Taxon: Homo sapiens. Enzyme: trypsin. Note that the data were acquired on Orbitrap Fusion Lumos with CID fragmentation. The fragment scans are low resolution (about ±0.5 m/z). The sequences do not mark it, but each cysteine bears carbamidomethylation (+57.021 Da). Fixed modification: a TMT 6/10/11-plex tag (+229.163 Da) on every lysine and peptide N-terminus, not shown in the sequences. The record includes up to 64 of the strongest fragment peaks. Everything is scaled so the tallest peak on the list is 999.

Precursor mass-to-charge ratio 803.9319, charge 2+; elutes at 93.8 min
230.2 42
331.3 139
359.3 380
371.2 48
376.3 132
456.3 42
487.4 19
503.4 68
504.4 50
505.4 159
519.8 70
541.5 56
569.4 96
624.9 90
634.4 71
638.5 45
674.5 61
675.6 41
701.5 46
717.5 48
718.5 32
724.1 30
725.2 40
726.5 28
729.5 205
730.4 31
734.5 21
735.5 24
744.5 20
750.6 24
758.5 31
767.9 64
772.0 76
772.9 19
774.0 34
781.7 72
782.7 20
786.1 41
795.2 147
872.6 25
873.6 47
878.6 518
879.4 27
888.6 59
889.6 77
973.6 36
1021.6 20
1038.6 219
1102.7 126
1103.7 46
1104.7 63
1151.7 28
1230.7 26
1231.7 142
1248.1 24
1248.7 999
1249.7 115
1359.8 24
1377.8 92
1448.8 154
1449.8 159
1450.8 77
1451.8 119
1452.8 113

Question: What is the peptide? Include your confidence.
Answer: EPICPFEEK
Est. probability: 0.99

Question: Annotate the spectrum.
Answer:
ion	m/z
a1	331.3
b1	359.3
y1	376.3
b2	456.3
y2-H2O	487.4
y2	505.4
y6^2	519.8
a3	541.5
b3	569.4
y8^2	624.9
y3	634.4
a4	701.5
b4	729.5
b4 isotope	730.4
precursor-H2O^2	795.2
y5	878.6
y5 isotope	879.4
b6	973.6
y6-NH3	1021.6
y6	1038.6
b7	1102.7
b7 isotope	1103.7
y7	1151.7
y8-H2O	1230.7
b8	1231.7
y8	1248.7
y8 isotope	1249.7

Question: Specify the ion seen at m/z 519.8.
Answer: Peak at m/z 519.8, assigned y6^2: the last 6 residues (CPFEEK), charge 2+.